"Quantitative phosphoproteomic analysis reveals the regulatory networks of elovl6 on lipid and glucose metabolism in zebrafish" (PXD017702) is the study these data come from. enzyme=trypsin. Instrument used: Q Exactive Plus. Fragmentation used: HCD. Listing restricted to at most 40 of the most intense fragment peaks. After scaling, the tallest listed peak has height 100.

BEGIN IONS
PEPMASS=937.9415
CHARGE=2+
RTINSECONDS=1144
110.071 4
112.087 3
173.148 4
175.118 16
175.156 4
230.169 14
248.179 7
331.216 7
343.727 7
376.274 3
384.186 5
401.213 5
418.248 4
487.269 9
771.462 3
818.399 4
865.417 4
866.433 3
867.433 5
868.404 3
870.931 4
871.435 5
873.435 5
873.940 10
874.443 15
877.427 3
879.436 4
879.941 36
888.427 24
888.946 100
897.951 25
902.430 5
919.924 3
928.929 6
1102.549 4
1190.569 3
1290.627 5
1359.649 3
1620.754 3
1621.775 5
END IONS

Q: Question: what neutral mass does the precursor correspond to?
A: 1873.868 Da, obtained as 2 × (m/z − 1.00728).

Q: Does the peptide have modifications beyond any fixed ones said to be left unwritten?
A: Yes. Mods: a TMT 6/10/11-plex tag on the N-terminus and phosphorylation on S3.

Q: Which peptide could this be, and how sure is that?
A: (tmt)-TSS(ph)TSSISQQASPER - 95%

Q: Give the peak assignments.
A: 112.09 = imm. R-NH3 | 175.12 = y1+ | 230.17 = whole tag | 331.22 = b1+ | 384.19 = y3-NH3+ | 401.21 = y3+ | 418.25 = b2+ | 487.27 = b3-H3PO4+ | 888.95 = precursor-H3PO4++ | 902.43 = y8+ | 928.93 = precursor-H2O++ | 1102.55 = y10+ | 1290.63 = y12+ | 1359.65 = y13-H3PO4+

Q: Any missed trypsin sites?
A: None were missed.

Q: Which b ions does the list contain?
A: b1 and b2.

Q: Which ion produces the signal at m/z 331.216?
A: The peak at m/z 331.216 is assigned to b1+, which represents the first residue (T), charge 1+.

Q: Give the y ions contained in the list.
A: y1, y3, y8, y10 and y12.